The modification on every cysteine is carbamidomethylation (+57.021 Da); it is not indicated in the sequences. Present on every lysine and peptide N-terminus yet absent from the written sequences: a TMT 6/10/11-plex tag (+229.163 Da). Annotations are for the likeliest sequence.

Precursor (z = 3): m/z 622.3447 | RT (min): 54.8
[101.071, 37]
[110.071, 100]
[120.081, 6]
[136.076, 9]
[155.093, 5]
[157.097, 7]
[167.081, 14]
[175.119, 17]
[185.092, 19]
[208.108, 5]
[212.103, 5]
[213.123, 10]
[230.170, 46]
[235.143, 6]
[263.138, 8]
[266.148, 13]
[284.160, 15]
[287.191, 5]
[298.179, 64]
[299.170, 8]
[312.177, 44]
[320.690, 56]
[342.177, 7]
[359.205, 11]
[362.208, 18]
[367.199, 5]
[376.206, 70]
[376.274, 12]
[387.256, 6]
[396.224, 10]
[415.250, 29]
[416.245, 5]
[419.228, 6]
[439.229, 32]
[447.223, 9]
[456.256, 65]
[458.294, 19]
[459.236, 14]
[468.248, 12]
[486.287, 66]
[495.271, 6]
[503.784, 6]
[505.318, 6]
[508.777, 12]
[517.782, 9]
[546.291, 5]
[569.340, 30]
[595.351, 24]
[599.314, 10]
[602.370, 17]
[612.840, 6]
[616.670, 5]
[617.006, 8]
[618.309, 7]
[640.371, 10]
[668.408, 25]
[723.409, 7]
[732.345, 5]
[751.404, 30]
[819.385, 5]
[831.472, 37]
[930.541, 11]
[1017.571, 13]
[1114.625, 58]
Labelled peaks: immonium Q (101.071), immonium H (110.071), immonium Y (136.076), internal PS-CO (157.097), internal PS-H2O (167.081), y1 (175.119), internal PS (185.092), cleaved tag (230.170), internal VY-CO (235.143), internal VY (263.138), internal PSV-H2O (266.148), internal PSV (284.160), b1 (287.191), b4++ (312.177), y3-NH3 (342.177), y3 (359.205), internal VYV (362.208), b5-H2O++ (367.199), b5++ (376.206), a2 (387.256), b2 (415.250), y4-NH3 (439.229), internal PSVY (447.223), y4 (456.256), a3 (458.294), b7++ (468.248), b3 (486.287), b8-H2O++ (508.777), b8++ (517.782), internal PSVYV (546.291), y5 (569.340), b9++ (599.314), y11-H2O++ (612.840), parent-NH3+++ (616.670), parent-NH3+++ isotope (617.006), y6 (668.408), a5 (723.409), b5 (751.404), y7 (831.472), y8 (930.541), y9 (1017.571), y10 (1114.625)
Best match: GQAHQPSVYVLPPSR (99%)
Bonds covered: 13 of 14
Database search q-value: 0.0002
Precursor neutral mass: 1864.012 Da

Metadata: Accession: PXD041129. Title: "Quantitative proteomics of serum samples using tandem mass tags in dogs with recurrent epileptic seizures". Sampled organism(s): Canis lupus. Sample details: material: serum. Digestion protease: trypsin. The mass spectrometer used for acquisition was Q Exactive.